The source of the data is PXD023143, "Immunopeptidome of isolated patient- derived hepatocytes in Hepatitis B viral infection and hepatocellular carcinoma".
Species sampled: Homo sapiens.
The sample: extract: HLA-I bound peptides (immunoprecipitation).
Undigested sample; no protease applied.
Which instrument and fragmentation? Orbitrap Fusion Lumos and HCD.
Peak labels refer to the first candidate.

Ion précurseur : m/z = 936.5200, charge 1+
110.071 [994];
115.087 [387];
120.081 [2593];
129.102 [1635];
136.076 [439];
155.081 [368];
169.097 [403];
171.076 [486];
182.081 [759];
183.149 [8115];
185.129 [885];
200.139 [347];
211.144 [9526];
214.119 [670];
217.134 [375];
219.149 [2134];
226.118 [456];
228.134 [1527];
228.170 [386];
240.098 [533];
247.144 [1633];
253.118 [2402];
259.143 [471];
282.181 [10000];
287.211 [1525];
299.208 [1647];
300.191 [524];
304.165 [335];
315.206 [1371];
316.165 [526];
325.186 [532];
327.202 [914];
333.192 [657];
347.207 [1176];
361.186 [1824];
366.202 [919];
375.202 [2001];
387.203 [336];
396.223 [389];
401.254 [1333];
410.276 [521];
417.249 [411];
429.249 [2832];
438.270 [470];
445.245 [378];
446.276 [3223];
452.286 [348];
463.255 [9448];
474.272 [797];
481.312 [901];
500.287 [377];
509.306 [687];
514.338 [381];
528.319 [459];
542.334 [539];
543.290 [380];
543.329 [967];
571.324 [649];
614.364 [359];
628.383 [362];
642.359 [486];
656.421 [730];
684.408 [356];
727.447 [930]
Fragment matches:
y(1) +Y	182.08
y(2) +A	253.12
y(3) +L	366.20
y(4) +P	463.26
b(2) +FV	247.14
b(3) +G	304.17
b(4) +G	361.19
b(5) +L	474.27
b(6) +P	571.32
b(7) +L	684.41
y(4)-18	445.25
a(2)	219.15
a(4)	333.19
a(5)	446.28
a(6)	543.33
internal-VGG	214.12
internal-GGL	228.13
internal-PLA	282.18
internal-GGLP	325.19
internal-VGGL	327.20
imm F	120.08
imm Y	136.08
Leading candidate: FVGGLPLAY 99%
PTMs: none; Precursor mass error: +1.1 ppm; Share of listed intensity explained: 48%; Bond coverage: 7 of 8; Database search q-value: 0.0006; Protein match: Endosomal/lysosomal proton channel TMEM175 (TMEM175, Q9BSA9); Species: Homo sapiens; Stretches of unproven order: F1-V2